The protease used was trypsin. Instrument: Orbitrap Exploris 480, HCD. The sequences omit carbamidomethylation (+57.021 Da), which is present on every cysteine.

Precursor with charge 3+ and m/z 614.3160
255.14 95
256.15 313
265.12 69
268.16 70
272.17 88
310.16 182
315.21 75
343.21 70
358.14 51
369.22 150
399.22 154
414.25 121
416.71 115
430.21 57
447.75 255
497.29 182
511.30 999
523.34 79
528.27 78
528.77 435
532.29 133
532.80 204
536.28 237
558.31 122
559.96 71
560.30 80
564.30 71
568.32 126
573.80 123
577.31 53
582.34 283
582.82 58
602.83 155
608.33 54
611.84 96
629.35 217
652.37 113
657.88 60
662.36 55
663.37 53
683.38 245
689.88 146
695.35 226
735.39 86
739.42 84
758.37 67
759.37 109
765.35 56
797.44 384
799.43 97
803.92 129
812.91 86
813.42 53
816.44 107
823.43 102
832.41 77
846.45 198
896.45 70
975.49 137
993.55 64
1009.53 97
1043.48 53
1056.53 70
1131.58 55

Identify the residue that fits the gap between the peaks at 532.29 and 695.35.
Measured gap 163.06 versus residue mass 163.06: a match to tyrosine (Y).

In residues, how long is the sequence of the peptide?
13 residues in total.

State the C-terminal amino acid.
R, arginine.

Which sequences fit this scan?
1) YAHK[+226.0776]VAIHYYPPR - fairly high

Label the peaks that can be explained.
- y2, 272.17
- y3, 369.22
- y4, 532.29
- y5, 695.35
- y6, 832.41
- y6^2+, 416.71
- y9^2+, 558.31
- y10^2+, 735.39
- y11^2+, 803.92
- y11^3+, 536.28
- y12^3+, 559.96
- b6, 896.45
- b7, 1009.53
- b8^2+, 573.80
- y2-17, 255.14
- y12^3+ isotope, 560.30